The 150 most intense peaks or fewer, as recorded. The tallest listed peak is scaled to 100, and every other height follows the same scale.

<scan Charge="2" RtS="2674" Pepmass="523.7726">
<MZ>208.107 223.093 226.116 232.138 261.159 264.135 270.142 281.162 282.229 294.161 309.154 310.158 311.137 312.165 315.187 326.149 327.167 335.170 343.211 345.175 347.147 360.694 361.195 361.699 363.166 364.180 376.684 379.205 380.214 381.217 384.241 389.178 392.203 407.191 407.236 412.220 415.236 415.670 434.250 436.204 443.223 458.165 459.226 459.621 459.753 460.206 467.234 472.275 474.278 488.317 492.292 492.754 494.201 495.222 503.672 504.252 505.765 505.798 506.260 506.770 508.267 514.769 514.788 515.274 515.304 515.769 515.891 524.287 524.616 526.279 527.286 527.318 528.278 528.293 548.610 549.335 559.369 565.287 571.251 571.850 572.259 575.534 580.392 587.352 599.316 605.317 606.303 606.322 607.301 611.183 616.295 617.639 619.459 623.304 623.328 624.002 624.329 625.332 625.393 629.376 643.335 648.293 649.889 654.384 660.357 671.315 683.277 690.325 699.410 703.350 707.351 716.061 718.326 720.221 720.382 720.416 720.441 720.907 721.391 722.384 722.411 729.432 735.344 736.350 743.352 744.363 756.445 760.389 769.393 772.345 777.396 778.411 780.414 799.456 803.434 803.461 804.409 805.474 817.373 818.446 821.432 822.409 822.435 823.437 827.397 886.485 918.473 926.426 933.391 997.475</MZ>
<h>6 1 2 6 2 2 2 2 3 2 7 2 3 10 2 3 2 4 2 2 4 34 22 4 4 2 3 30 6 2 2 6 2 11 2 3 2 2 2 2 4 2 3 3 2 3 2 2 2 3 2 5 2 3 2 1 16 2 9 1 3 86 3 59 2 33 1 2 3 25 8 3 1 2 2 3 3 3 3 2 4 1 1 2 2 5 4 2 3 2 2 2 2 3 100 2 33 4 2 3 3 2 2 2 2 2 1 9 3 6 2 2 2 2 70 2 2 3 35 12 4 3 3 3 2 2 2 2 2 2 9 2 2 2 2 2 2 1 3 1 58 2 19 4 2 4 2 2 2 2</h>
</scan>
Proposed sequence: QPTPPFFGR, confident
Mods: none
Monoisotopic mass: 1045.5345 Da
Error: -3.7 ppm
Matched intensity: 61%
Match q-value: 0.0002
Protein: RNA-binding protein 14 (RBM14, Q96PK6)
Taxon: Homo sapiens
Observed mass: 1045.531 Da
Ion assignments: 208.107 [b2-H2O] | 226.116 [b2] | 232.138 [y2] | 309.154 [b3-H2O] | 310.158 [b3-H2O 13C] | 312.165 [y5++] | 327.167 [b3] | 360.694 [y6++] | 361.195 [y3-H2O] | 379.205 [y3] | 407.191 [b4-NH3] | 459.753 [y8++] | 504.252 [b5-NH3] | 508.267 [y4-H2O] | 514.769 [precursor-H2O++] | 515.274 [precursor-H2O++ 13C] | 526.279 [y4] | 527.286 [y4 13C] | 528.293 [y4 13C2] | 606.303 [y5-NH3] | 607.301 [y5-NH3 13C] | 623.328 [y5] | 624.329 [y5 13C] | 625.332 [y5 13C2] | 703.350 [y6-NH3] | 720.382 [y6] | 804.409 [y7-NH3] | 821.432 [y7] | 822.435 [y7 13C] | 823.437 [y7 13C2] | 918.473 [y8]

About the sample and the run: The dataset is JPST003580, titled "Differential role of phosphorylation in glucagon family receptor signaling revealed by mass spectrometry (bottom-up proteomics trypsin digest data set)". The sample was obtained from Homo sapiens. Protease: trypsin.